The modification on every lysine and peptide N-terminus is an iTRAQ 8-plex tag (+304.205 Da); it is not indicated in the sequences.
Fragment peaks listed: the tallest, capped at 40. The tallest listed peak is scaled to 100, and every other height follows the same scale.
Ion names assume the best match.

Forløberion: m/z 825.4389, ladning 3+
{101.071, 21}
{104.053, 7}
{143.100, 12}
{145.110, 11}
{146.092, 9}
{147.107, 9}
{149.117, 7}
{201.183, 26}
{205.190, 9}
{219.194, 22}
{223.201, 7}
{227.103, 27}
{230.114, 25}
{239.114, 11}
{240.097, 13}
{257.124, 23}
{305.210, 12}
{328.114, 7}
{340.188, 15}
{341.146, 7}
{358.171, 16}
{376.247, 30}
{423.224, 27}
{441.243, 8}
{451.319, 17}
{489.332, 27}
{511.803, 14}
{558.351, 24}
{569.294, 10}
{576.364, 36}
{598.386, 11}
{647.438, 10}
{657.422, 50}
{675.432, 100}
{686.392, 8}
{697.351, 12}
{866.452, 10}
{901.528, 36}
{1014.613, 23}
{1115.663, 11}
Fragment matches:
m/z 104.053: Imm-M
m/z 305.210: whole tag
m/z 451.319: y1
m/z 511.803: y6^2
m/z 598.386: y2
m/z 866.452: b5
Top candidate: FDAVELNTEEPPMVFK (90%)
Modifications: only the fixed ones
Chemical formula: C99[13C]14H176N24[15N]2O33S
Precursor error: -3.0 ppm
Share of listed intensity explained: 9%
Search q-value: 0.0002
Stretches of unproven order: F1-E5, L6-E10, P11-V14

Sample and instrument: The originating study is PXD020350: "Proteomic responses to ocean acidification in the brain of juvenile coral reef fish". Derived from Acanthochromis polyacanthus. Conditions of this sample: material: whole brain; time: juvenile, 5 weeks old; extract: protein, tryptic peptides, SCX fractionated; mixed channels: control and elevated CO2 (short-term, long-term, inter-generational) for sensitive and tolerant parental phenotypes. The enzyme used for digestion was trypsin. Instrument = Q Exactive HF.